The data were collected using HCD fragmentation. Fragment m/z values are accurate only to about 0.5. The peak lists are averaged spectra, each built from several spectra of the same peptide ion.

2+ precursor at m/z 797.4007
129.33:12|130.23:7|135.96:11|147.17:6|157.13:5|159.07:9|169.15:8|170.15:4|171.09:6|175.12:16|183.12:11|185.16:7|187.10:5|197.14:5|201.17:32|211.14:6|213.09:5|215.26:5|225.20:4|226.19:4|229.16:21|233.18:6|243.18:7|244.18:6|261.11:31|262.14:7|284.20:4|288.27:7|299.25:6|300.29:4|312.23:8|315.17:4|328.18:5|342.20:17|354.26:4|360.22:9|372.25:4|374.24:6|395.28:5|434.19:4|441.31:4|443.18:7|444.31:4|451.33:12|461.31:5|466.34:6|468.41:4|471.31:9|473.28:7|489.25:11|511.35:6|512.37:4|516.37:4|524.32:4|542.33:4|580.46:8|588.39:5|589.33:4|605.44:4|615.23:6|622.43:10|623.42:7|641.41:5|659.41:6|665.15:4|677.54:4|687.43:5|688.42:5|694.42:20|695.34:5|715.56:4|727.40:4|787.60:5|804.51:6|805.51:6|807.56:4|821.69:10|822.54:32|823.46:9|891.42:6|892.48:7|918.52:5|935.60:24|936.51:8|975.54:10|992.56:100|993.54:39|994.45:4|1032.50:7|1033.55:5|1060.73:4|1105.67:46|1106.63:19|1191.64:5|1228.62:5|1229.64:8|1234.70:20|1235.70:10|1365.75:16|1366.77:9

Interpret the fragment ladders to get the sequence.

The precursor's neutral mass is 1592.787 Da, given m/z 797.4007 and charge 2+.

y ions, from the C-terminus, starting at water plus a proton (19.018):
y1 175.12: +156.10 = R
y2 288.27: +113.15 = L/I
y3 451.33: +163.06 = Y
y4 580.46: +129.13 = E
y5 694.42: +113.96 = N
y6 822.54: +128.12 = K/Q
y7 935.60: +113.06 = L/I
y8 992.56: +56.96 = G
y9 1105.67: +113.11 = L/I
y10 1234.70: +129.03 = E
y11 1365.75: +131.05 = M
Last y ion to MH+: 228.04 = a gap, perhaps D + L/I, or E + V, or M + P, or N + N

Take a proton (1.007) as the start and read the b series from the N-terminus:
b2 229.16: +228.15 = a gap, perhaps D + L/I, or E + V, or M + P, or N + N
b3 360.22: +131.06 = M
b4 489.25: +129.03 = E
b6 659.41: +170.16 = a gap, perhaps A + V, or G + L/I

Together the steps give [gap 228.15]MELGL(K/Q)NEYLR, with each open stretch written as its mass. Mass does not tell L from I, so L stands for either.

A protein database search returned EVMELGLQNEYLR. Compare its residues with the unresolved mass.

- EV: calculated 228.111, observed 228.15
The whole peptide comes to 1592.787 Da, against 1592.787 measured.

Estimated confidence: confident
Fragment matches: y1-H2O at 157.13, y1 at 175.12, a2 at 201.17, b2-H2O at 211.14, b2 at 229.16, y2 at 288.27, b3-H2O at 342.20, b3 at 360.22, y3 at 451.33, a4 at 461.31, b4-H2O at 471.31, b4 at 489.25, y4 at 580.46, b6-H2O at 641.41, b6 at 659.41, y5 at 694.42, y5 isotope at 695.34, y6-H2O at 804.51, y6-NH3 at 805.51, y6 at 822.54, y6 isotope at 823.46, y7-NH3 at 918.52, y7 at 935.60, y7 isotope at 936.51, y8-NH3 at 975.54, y8 at 992.56, y8 isotope at 993.54, y9 at 1105.67, y9 isotope at 1106.63, y10 at 1234.70, y10 isotope at 1235.70, y11 at 1365.75, y11 isotope at 1366.77